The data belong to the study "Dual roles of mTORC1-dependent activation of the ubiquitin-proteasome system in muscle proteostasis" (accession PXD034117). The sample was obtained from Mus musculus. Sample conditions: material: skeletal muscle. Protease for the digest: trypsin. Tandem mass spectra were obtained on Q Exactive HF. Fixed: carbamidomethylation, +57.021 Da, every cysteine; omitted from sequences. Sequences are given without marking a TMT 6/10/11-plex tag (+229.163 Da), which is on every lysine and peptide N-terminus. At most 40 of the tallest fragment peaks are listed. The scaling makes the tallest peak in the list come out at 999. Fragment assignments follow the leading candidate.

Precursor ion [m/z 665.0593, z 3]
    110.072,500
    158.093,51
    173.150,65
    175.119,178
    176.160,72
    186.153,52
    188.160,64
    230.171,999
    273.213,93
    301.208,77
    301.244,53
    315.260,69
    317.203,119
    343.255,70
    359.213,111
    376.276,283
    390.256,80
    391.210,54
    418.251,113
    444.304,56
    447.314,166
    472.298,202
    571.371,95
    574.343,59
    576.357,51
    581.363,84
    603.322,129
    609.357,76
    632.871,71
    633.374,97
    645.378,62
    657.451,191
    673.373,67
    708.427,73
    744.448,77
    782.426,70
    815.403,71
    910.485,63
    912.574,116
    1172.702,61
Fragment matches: 175.119 = y1; 603.322 = y5; 815.403 = y7; 359.213 = b1; 472.298 = b2; 571.371 = b3; 708.427 = b4; 158.093 = y1-NH3; 444.304 = a2; 110.072 = imm. H; 230.171 = intact tag
Hits:
#1 ELVHIKPDQSNVR	very high
Formula: C82[13C]8H151N23[15N]2O25; Error: +1.9 ppm; Bonds covered: 7 of 12; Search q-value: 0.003